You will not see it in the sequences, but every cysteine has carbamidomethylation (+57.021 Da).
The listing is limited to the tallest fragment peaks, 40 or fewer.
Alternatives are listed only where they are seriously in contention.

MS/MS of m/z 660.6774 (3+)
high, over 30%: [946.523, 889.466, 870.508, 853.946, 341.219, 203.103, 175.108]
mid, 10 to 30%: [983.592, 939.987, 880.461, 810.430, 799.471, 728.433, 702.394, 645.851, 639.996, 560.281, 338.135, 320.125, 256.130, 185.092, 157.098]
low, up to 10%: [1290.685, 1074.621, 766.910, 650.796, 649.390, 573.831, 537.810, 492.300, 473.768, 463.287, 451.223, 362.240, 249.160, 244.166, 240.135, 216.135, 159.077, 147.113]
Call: TTASSELSEKPAESVTSKK, 99%
Monoisotopic mass: 1979.0059 Da
Precursor error: +2.3 ppm
Cleavages seen: 13 of 18
From protein: Centromere protein U (CENPU, Q71F23)
Residues: 167-185
Observed mass: 1979.010 Da
Stretches of unproven order: S8-E9, P11-E13, S14-V15, S17-K18
Annotated peaks:
| m/z | ion |
|---|---|
| 147.113 | y1 |
| 159.077 | internal AS |
| 175.108 | a2 |
| 185.092 | b2-H2O |
| 203.103 | b2 |
| 216.135 | internal SK |
| 256.130 | b3-H2O |
| 362.240 | y3 |
| 463.287 | y4 |
| 473.768 | y9^2+ |
| 537.810 | y10^2+ |
| 645.851 | y12^2+ |
| 649.390 | y6 |
| 702.394 | y13^2+ |
| 766.910 | y14^2+ |
| 810.430 | y15^2+ |
| 853.946 | y16^2+ |
| 880.461 | y17-H2O^2+ |
| 889.466 | y17^2+ |
| 939.987 | y18^2+ |
| 946.523 | y9 |
| 1074.621 | y10 |
| 1290.685 | y12 |
Apparently also in the isolation window: SSYIAASTAKPPK, 2+, precursor 660.86. Ions: y2 244.166, b3 338.135, y3 341.219, b4 451.223, y7 728.433, y8 799.471, y9 870.508, y10 983.592

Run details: Derived from Homo sapiens. Experimental condition: treatment: SP1 motif DNA; method: label-free; reduction/alkylation: TCEP and MMTS. Protease used: trypsin. Fragmentation by HCD.